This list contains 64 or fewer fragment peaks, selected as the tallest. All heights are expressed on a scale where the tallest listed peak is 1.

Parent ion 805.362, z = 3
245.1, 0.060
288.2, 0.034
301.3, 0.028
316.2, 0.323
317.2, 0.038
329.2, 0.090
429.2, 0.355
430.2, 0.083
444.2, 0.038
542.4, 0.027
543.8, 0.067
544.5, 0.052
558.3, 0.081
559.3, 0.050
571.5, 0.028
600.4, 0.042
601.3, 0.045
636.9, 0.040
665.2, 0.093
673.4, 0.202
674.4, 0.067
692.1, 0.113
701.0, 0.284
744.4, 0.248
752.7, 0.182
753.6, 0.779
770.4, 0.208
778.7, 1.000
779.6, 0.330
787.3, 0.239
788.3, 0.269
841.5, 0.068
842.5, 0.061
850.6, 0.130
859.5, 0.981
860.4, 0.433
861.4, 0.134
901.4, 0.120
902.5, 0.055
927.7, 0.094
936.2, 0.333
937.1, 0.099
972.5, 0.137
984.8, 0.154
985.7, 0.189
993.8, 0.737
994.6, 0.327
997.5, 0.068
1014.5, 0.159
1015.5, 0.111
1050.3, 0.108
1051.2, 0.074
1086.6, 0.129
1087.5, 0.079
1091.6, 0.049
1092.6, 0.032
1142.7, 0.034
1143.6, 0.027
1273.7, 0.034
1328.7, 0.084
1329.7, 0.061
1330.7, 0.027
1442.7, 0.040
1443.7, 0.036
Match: [Formyl]-SEAIDGNGEIKGENIDADNDGPR
Match probability: 0.75
Alternative assignments: S[Formyl]EAIDGNGEIKGENIDADNDGPR [0.10]
The site of the modification is ambiguous.
Protein: Transcription regulatory protein SNF2 (SNF2, P22082)
Residues: 1395-1417
Species: Saccharomyces cerevisiae
Neutral mass: 2413.064 Da
Annotation (first sequence):
- 245.1: b2
- 288.2: a3
- 316.2: b3
- 329.2: y3
- 429.2: b4
- 430.2: b4 13C
- 444.2: y4
- 543.8: y10++
- 558.3: y5
- 600.4: b12++
- 601.3: b6
- 636.9: y12++
- 665.2: b13++
- 673.4: y6
- 674.4: y6 13C
- 692.1: y13-H2O++
- 701.0: y13++
- 744.4: y7
- 778.7: b15++
- 850.6: y16++
- 859.5: y8
- 860.4: y8 13C
- 901.4: b9
- 902.5: b9 13C
- 936.2: y18++
- 972.5: y9
- 993.8: y19++
- 997.5: b10-NH3
- 1014.5: b10
- 1015.5: b10 13C
- 1050.3: y20++
- 1086.6: y10
- 1087.5: y10 13C
- 1142.7: b11
- 1143.6: b11 13C
- 1328.7: b13
- 1329.7: b13 13C
- 1442.7: b14
- 1443.7: b14 13C

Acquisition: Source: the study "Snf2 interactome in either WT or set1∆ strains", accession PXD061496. Organism: Saccharomyces cerevisiae. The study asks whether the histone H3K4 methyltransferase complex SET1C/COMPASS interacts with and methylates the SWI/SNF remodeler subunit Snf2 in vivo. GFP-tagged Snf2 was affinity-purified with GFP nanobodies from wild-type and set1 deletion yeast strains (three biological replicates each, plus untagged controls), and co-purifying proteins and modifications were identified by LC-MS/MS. The protease used was trypsin. Instrument of acquisition: Orbitrap Fusion. Fragment m/z values are accurate only to about 0.5.